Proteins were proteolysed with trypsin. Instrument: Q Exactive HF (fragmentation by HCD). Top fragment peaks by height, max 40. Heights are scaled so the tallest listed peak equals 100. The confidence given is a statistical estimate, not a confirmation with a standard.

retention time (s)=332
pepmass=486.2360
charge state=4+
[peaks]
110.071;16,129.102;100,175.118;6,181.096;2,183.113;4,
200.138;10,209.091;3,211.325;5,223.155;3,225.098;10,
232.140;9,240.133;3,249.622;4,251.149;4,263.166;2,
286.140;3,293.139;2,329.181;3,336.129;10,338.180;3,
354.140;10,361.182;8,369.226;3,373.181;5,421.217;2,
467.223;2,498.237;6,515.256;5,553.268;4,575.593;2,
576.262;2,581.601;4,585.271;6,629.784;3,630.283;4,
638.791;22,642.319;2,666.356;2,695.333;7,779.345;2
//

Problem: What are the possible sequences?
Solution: AKESHLPERDGHSHEGR
Conf.: 99%

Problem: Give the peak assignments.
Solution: imm(H) 110.071, y1 175.118, y3^2 181.096, b2-NH3 183.113, b2 200.138, internal-HL-CO 223.155, internal-SH 225.098, y2 232.140, y4^2 249.622, internal-HL 251.149, y5^2 293.139, b3 329.181, internal-ESH-H2O 336.129, internal-SHL 338.180, internal-ESH 354.140, y3 361.182, internal-ESHL 467.223, y4 498.237, b5 553.268, y15^3 581.601, y5 585.271, y11-H2O^2 629.784, y11-NH3^2 630.283, y11^2 638.791, b6 666.356, y12^2 695.333, y7 779.345

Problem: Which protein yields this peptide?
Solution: Autism susceptibility gene 2 protein homolog (Auts2, A0A087WPF7), residues 911 to 927.